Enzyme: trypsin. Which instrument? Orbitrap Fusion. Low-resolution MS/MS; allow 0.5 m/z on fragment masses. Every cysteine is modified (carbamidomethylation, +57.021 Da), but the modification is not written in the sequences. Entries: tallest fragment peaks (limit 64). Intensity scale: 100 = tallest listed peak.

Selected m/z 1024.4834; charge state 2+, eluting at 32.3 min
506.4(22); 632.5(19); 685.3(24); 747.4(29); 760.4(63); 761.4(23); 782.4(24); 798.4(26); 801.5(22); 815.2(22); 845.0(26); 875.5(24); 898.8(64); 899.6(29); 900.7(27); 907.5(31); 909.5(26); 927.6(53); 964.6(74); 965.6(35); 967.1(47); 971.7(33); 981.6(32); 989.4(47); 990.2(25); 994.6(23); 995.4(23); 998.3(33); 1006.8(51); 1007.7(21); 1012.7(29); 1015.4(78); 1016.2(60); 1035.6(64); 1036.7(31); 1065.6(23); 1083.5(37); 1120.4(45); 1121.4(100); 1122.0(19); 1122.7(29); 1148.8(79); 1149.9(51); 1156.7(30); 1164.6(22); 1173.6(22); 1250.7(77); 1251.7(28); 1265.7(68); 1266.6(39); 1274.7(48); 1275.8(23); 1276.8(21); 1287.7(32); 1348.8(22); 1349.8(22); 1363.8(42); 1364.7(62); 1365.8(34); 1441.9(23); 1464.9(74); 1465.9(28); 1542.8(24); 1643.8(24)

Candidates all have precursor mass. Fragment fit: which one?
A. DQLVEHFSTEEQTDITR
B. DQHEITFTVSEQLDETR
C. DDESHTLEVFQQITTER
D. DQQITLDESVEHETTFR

C, DDESHTLEVFQQITTER. For the b and y ions, the match counts are 1 for A, 4 for B, 17 for C and 3 for D.

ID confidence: 99%
Labelled peaks:
y4: 506.4
b6: 685.3
y6: 747.4
b7: 798.4
y13^2: 801.5
y14^2: 845.0
y7: 875.5
y15^2 or b8-H2O: 909.5
b8: 927.6
y16^2: 967.1
precursor-H2O^2: 1015.4
b10: 1173.6
y10: 1250.7
y10 13C: 1251.7
y11: 1363.8
y12: 1464.9
y12 13C: 1465.9
b13: 1542.8
b14: 1643.8